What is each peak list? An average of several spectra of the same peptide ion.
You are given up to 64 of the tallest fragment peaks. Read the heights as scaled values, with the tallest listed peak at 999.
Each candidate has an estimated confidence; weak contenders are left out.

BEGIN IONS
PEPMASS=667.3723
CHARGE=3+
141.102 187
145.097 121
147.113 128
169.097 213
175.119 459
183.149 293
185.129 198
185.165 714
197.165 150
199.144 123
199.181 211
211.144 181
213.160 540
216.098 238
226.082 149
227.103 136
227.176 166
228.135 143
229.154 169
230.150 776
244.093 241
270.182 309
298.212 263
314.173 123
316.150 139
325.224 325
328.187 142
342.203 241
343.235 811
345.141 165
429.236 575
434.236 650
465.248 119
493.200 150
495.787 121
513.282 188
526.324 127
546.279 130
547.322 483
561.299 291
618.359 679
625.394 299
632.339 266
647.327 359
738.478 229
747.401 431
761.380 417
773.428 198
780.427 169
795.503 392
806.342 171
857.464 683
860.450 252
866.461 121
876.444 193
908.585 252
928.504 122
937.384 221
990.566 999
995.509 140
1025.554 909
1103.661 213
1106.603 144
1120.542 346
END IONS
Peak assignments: {"175.12": "y1", "185.17": "a2", "213.16": "b2", "270.18": "internal VIG", "314.17": "internal EAI", "328.19": "b3", "345.14": "internal TNE", "434.24": "y4", "547.32": "y5", "618.36": "y6", "747.40": "y7", "876.44": "y8"}
Top hit: LVDK(+71.04)VIGITNEEAISTAR (prob. 99%)
Modifications: propionamide on K4 | Formula: C86H150N24O30 | Calculated mass: 1999.0950 Da | Intensity explained: 26% | Bond coverage: 8 of 17 | Species: Escherichia coli | Residues whose order the peaks leave open: L1-V2, K4-N10, S15-A17

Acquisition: Organism(s): Escherichia coli. Fragmentation mode: HCD.